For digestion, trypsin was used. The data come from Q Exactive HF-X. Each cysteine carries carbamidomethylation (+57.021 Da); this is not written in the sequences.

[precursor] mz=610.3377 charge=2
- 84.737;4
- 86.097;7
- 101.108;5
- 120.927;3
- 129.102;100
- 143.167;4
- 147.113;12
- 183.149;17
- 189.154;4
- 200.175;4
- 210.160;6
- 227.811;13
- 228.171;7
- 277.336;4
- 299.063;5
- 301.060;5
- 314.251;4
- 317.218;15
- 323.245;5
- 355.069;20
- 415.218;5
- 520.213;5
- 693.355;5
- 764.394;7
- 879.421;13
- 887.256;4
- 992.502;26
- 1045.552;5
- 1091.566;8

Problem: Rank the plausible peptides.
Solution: KVIN(deam)AFNDGLK, probable, 85%; alternatively KVINAFDDGLK, unlikely, 10%

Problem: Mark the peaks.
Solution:
ion	m/z
immonium L/I	86.097
a(1)	101.108
y(1)-H2O	129.102
y(1)	147.113
a(2)	200.175
b(2)-H2O	210.160
b(2)	228.171
y(3)	317.218
b(3)-H2O	323.245
y(4)-NH3	415.218
y(6)	693.355
y(7)	764.394
y(8)	879.421
y(9)	992.502
y(10)	1091.566

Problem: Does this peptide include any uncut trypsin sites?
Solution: The sequence shows 1: after K1.

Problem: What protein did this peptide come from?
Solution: Hemoglobin subunit beta-2 (P11517), residues 67 to 77 (shared; other genes: 2).

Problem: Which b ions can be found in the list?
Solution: b2.